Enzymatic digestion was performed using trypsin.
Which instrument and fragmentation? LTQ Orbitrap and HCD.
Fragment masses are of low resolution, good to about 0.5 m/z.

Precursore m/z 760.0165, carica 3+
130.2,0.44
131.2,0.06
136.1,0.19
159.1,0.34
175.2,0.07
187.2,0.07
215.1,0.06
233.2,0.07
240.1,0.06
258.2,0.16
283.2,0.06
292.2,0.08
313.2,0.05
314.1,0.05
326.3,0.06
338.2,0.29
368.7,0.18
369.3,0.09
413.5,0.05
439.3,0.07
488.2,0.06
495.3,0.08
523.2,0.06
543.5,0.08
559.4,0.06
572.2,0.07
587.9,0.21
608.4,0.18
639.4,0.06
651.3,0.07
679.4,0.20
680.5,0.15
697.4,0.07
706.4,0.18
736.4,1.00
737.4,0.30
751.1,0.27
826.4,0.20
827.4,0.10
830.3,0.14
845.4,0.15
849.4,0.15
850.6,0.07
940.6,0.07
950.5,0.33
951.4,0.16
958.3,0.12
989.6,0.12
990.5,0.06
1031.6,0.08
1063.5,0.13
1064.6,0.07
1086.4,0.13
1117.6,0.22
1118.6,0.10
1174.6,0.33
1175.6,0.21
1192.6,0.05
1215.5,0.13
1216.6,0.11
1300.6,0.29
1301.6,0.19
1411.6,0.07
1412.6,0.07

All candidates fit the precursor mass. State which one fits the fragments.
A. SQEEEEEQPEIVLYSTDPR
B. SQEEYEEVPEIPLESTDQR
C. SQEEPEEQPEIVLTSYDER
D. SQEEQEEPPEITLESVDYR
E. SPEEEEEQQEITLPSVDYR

Option E.

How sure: very strong, 99%
Identified fragments: 175.2 (y1), 338.2 (y2), 639.4 (y5), 736.4 (y6), 368.7 (y6 2+), 849.4 (y7), 950.5 (y8), 1063.5 (y9), 1192.6 (y10), 314.1 (b3), 572.2 (b5), 830.3 (b7), 958.3 (b8), 1086.4 (b9), 1215.5 (b10), 608.4 (b10 2+), 523.2 (y9-H2O 2+), 1174.6 (y10-H2O), 587.9 (y10-H2O 2+), 1411.6 (b12-H2O), 1412.6 (b12-NH3), 706.4 (b12-H2O 2+), 845.4 (y14-NH3 2+ or y14-H2O 2+), 136.1 (Y immonium), 737.4 (y6 isotope), 850.6 (y7 isotope), 951.4 (y8 isotope), 1064.6 (y9 isotope), 1175.6 (y10-H2O isotope), 1216.6 (b10 isotope)